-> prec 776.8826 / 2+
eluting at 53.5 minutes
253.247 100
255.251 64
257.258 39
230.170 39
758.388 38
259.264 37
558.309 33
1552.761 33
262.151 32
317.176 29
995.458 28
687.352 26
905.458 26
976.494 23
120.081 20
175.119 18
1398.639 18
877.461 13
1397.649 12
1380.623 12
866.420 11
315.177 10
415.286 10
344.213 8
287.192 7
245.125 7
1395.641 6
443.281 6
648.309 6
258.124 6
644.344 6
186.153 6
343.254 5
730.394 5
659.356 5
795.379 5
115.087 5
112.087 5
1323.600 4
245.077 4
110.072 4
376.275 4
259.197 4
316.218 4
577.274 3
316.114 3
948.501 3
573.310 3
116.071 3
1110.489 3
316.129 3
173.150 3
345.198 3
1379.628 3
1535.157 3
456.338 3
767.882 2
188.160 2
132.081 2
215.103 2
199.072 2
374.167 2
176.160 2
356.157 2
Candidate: (tmt)-GGVDEAFAWESR
Estimated probability: 0.99
Mods: a TMT 6/10/11-plex tag on the N-terminus | Formula: C66[13C]4H102N17[15N]O22 | Monoisotopic mass: 1551.7521 Da | Error: -0.9 ppm | Matched intensity: 51% | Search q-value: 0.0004 | Measured neutral mass: 1551.751 Da | Order not fixed by the main ion series: W9-E10
Peak assignments: 112.087 is immonium R-NH3 | 120.081 is immonium F | 175.119 is y_1 | 230.170 is whole tag | 245.125 is y_2-NH3 | 259.197 is a_1 | 262.151 is y_2 | 287.192 is b_1 | 316.114 is DEA internal | 316.218 is a_2 | 344.213 is b_2 | 374.167 is y_3-NH3 | 415.286 is a_3 | 443.281 is b_3 | 558.309 is b_4 | 577.274 is y_4 | 648.309 is y_5 | 659.356 is a_5 | 687.352 is b_5 | 730.394 is a_6 | 758.388 is b_6 | 767.882 is p-H2O 2+ | 795.379 is y_6 | 866.420 is y_7 | 877.461 is a_7 | 905.458 is b_7 | 948.501 is a_8 | 976.494 is b_8 | 995.458 is y_8 | 1110.489 is y_9 | 1552.761 is p

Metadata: Species of origin: Lathyrus oleraceus subsp. oleraceus. Recorded for this sample: material: seed protein isolate. The protease used was trypsin. Spectrometer: Q Exactive.